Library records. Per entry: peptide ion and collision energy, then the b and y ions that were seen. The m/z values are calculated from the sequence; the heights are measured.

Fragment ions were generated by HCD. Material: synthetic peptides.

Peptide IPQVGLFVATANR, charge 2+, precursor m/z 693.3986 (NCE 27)
175.119 | 1% "y1";
211.144 | 5% "b2";
289.162 | 1% "y2";
339.203 | 8% "b3";
360.199 | 2% "y3";
389.714 | 1% "y7^2+";
438.271 | 11% "b4";
461.247 | 4% "y4";
495.293 | 6% "b5";
524.301 | 1% "y10^2+";
532.284 | 10% "y5";
588.330 | 4% "y11^2+";
608.377 | 4% "b6";
631.352 | 11% "y6";
636.857 | 100% "y12^2+";
755.445 | 2% "b7";
778.421 | 18% "y7";
854.513 | 2% "b8";
891.505 | 7% "y8";
925.551 | 1% "b9";
948.526 | 38% "y9";
1026.598 | 1% "b10";
1047.595 | 23% "y10";
1175.653 | 14% "y11";
1272.706 | 2% "y12"

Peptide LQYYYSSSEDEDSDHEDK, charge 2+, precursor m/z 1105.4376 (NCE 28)
242.150 | 93% "b2";
262.140 | 9% "y2";
391.182 | 9% "y3";
405.213 | 73% "b3";
528.241 | 23% "y4";
568.277 | 35% "b4";
643.268 | 4% "y5";
730.300 | 21% "y6";
731.340 | 17% "b5";
740.271 | 9% "y13^2+";
818.372 | 5% "b6";
821.803 | 15% "y14^2+";
845.327 | 12% "y7";
903.335 | 27% "y15^2+";
974.370 | 18% "y8";
984.866 | 100% "y16^2+";
1048.896 | 11% "y17^2+";
1089.397 | 24% "y9";
1218.439 | 16% "y10";
1236.505 | 4% "b10";
1305.471 | 24% "y11";
1392.503 | 28% "y12";
1479.535 | 46% "y13";
1642.599 | 25% "y14"

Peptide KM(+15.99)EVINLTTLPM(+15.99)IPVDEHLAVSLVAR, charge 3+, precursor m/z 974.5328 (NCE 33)
175.119 | 37% "y1";
246.156 | 5% "y2";
276.138 | 14% "b2";
345.224 | 6% "y3";
504.249 | 12% "b4";
545.341 | 19% "y5";
605.333 | 9% "y11^2+";
617.333 | 12% "b5";
644.409 | 12% "y6";
703.394 | 74% "y13^2+";
715.446 | 37% "y7";
731.376 | 16% "b6";
759.936 | 8% "y14^2+";
844.460 | 14% "b7";
881.980 | 27% "y16^2+";
965.589 | 21% "y9";
1046.555 | 17% "b9";
1094.632 | 22% "y10";
1139.595 | 24% "b20^2+";
1159.639 | 20% "b10";
1209.659 | 17% "y11";
1308.727 | 14% "y12";
1405.780 | 100% "y13";
1762.952 | 12% "y16"

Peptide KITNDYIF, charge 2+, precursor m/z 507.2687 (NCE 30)
166.086 | 100% "y1";
242.186 | 2% "b2";
279.170 | 11% "y2";
286.656 | 3% "b5^2+";
343.234 | 2% "b3";
368.187 | 1% "b6^2+";
424.729 | 1% "b7^2+";
457.277 | 2% "b4";
572.304 | 38% "b5";
735.367 | 62% "b6";
848.451 | 40% "b7"

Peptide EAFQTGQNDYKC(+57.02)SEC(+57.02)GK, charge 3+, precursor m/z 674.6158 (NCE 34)
147.113 | 11% "y1";
201.087 | 40% "b2";
204.134 | 28% "y2";
247.107 | 4% "y4^2+";
348.155 | 5% "b3";
364.165 | 55% "y3";
370.639 | 2% "y6^2+";
434.686 | 10% "y7^2+";
476.214 | 2% "b4";
493.208 | 13% "y4";
516.218 | 31% "y8^2+";
573.731 | 6% "y9^2+";
580.240 | 35% "y5";
630.753 | 24% "y10^2+";
694.782 | 8% "y11^2+";
723.293 | 68% "y12^2+";
740.270 | 87% "y6";
762.342 | 2% "b7";
765.320 | 21% "b13^2+";
773.817 | 100% "y13^2+";
829.841 | 36% "b14^2+";
837.846 | 9% "y14^2+";
868.365 | 40% "y7";
911.380 | 10% "y15^2+";
938.367 | 2% "b16^2+";
1031.428 | 34% "y8";
1146.455 | 21% "y9";
1260.498 | 24% "y10";
1388.557 | 2% "y11";
1445.578 | 6% "y12";
1529.633 | 2% "b13";
1546.626 | 5% "y13"

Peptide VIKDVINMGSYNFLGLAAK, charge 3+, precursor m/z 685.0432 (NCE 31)
147.113 | 34% "y1";
213.160 | 25% "b2";
218.150 | 34% "y2";
289.187 | 51% "y3";
341.255 | 3% "b3";
360.226 | 3% "y7^2+";
391.742 | 9% "b7^2+";
402.271 | 15% "y4";
456.282 | 40% "b4";
459.293 | 100% "y5";
498.779 | 3% "y9^2+";
529.289 | 4% "b10^2+";
555.350 | 32% "b5";
572.377 | 77% "y6";
636.326 | 3% "y12^2+";
667.842 | 3% "b12^2+";
668.434 | 25% "b6";
693.348 | 2% "y13^2+";
719.445 | 65% "y7";
741.376 | 11% "b13^2+";
782.477 | 47% "b7";
833.488 | 84% "y8";
913.518 | 10% "b8";
920.985 | 12% "y17^2+";
970.539 | 5% "b9";
996.551 | 40% "y9";
1057.571 | 11% "b10";
1083.583 | 24% "y10";
1140.605 | 53% "y11";
1271.645 | 9% "y12";
1385.688 | 3% "y13"

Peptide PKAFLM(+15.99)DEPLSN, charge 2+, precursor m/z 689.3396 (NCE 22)
133.061 | 33% "y1";
220.093 | 100% "y2";
226.155 | 14% "b2";
297.192 | 4% "b3";
333.177 | 4% "y3";
410.207 | 1% "b7^2+";
430.230 | 71% "y4";
444.261 | 8% "b4";
474.728 | 4% "b8^2+";
523.255 | 21% "b9^2+";
557.345 | 16% "b5";
559.272 | 10% "y5";
579.797 | 41% "b10^2+";
623.313 | 94% "b11^2+";
674.299 | 6% "y6";
704.380 | 14% "b6";
819.407 | 13% "b7";
821.335 | 7% "y7";
934.419 | 4% "y8";
948.450 | 46% "b8";
1045.502 | 3% "b9";
1081.487 | 1% "y9";
1152.524 | 3% "y10";
1158.586 | 51% "b10";
1245.618 | 13% "b11";
1280.619 | 1% "y11"